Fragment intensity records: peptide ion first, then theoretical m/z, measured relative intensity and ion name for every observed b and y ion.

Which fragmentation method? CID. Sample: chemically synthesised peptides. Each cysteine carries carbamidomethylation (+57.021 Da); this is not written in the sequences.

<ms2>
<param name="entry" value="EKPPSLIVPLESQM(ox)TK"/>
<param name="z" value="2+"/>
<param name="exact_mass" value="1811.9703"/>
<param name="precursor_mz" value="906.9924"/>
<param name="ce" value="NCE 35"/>
<mz>258.14 355.20 395.20 452.25 481.29 523.25 539.28 581.31 602.35 610.29 652.37 681.37 729.90 739.33 765.45 778.42 783.42 833.94 842.47 852.41 864.52 949.47 961.57 1048.53 1074.66 1161.62 1203.70 1274.70 1290.73 1361.73 1418.79 1458.79 1555.84 1565.82 1666.87 1683.93</mz>
<intensity>1 1 1 1 1 1 1 1 1 3 1 1 1 1 2 100 1 1 3 1 5 16 1 6 1 3 1 1 1 1 1 2 2 1 1 1</intensity>
<label>"b(2)" "b(3)" "y(3)" "b(4)" "b(9)++" "y(4)" "b(5)" "y(10)++" "b(11)++" "y(5)" "b(6)" "y(12)++" "y(13)++" "y(6)" "b(7)" "y(14)++" "b(14)++" "b(15)++" "y(15)++" "y(7)" "b(8)" "y(8)" "b(9)" "y(9)" "b(10)" "y(10)" "b(11)" "y(11)" "b(12)" "y(12)" "b(13)" "y(13)" "y(14)" "b(14)" "b(15)" "y(15)"</label>
</ms2>

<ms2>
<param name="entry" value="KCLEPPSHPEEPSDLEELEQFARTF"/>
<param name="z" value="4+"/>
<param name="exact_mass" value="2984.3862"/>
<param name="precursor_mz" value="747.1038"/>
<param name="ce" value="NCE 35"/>
<mz>247.64 266.13 267.13 289.13 314.66 317.16 321.17 363.19 385.20 392.52 402.22 423.24 449.72 475.23 494.27 506.27 531.26 535.24 570.79 572.93 588.28 615.95 628.31 635.31 641.34 652.80 658.96 691.85 696.66 701.33 725.34 725.37 739.67 749.36 754.35 769.40 782.36 786.70 802.36 812.40 819.05 831.38 858.90 898.44 899.76 905.93 923.42 940.78 949.46 970.45 987.94 1011.53 1044.48 1087.51 1109.00 1140.57 1173.03 1175.55 1179.55 1269.61 1282.09 1304.59 1410.66 1681.81 1810.85 1845.83</mz>
<intensity>1 1 22 1 1 1 1 1 1 1 1 23 1 2 17 1 4 1 1 1 1 13 1 2 10 7 22 14 33 12 5 5 1 1 1 9 11 1 16 7 1 60 20 6 4 1 22 100 2 1 63 1 18 1 9 1 7 1 1 1 1 1 1 1 1 1</intensity>
<label>"y(4)++" "b(4)++" "y(2)" "b(2)" "b(5)++" "b(8)+++" "y(5)++" "b(6)++" "y(6)++" "b(10)+++" "b(3)" "y(3)" "y(7)++" "b(8)++" "y(4)" "y(8)++" "b(4)" "b(14)+++" "y(9)++" "b(15)+++" "b(10)++" "b(16)+++" "b(5)" "y(10)++" "y(5)" "b(11)++" "b(17)+++" "y(11)++" "b(18)+++" "b(12)++" "y(18)+++" "b(6)" "b(19)+++" "y(12)++" "y(19)+++" "y(6)" "b(20)+++" "y(20)+++" "b(14)++" "b(7)" "y(21)+++" "b(21)+++" "b(15)++" "y(7)" "y(23)+++" "y(15)++" "b(16)++" "b(24)+++" "b(8)" "y(16)++" "b(17)++" "y(8)" "b(18)++" "y(18)++" "b(19)++" "y(9)" "b(20)++" "b(10)" "y(20)++" "y(10)" "b(22)++" "b(11)" "b(24)++" "y(14)" "y(15)" "b(16)"</label>
</ms2>

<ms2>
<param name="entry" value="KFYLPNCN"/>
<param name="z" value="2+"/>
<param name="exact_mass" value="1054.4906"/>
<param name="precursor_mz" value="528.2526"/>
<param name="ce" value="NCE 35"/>
<mz>276.17 293.09 325.19 382.21 407.13 439.23 462.23 504.19 552.32 617.27 649.37 763.41 780.33 923.44 927.40</mz>
<intensity>3 3 1 2 2 18 10 72 100 16 3 6 2 7 1</intensity>
<label>"b(2)" "y(2)" "b(5)++" "b(6)++" "y(3)" "b(3)" "b(7)++" "y(4)" "b(4)" "y(5)" "b(5)" "b(6)" "y(6)" "b(7)" "y(7)"</label>
</ms2>

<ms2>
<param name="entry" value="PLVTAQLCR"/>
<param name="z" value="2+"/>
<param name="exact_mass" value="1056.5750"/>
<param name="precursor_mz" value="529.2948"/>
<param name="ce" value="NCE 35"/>
<mz>175.12 211.14 310.21 335.15 374.69 411.26 424.23 448.23 480.77 482.30 576.29 610.36 647.33 723.44 748.38 847.45 883.47 960.53</mz>
<intensity>2 42 26 13 1 10 3 13 5 10 26 7 29 7 87 100 4 9</intensity>
<label>"y(1)" "b(2)" "b(3)" "y(2)" "y(6)++" "b(4)" "y(7)++" "y(3)" "y(8)++" "b(5)" "y(4)" "b(6)" "y(5)" "b(7)" "y(6)" "y(7)" "b(8)" "y(8)"</label>
</ms2>

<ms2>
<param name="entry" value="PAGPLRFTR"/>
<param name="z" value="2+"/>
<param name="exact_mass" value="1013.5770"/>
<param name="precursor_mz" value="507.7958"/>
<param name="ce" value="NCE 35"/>
<mz>169.10 175.12 226.12 276.17 290.17 296.68 323.17 346.71 370.22 395.24 420.74 423.24 423.75 436.26 459.27 579.34 592.36 692.42 739.42 789.47 840.47 846.49 917.53</mz>
<intensity>23 58 17 12 1 3 3 1 3 17 9 100 100 10 34 6 21 3 8 5 76 12 5</intensity>
<label>"b(2)" "y(1)" "b(3)" "y(2)" "y(4)++" "b(6)++" "b(4)" "y(5)++" "b(7)++" "y(6)++" "b(8)++" "y(3)" "y(7)++" "b(5)" "y(8)++" "y(4)" "b(6)" "y(5)" "b(7)" "y(6)" "b(8)" "y(7)" "y(8)"</label>
</ms2>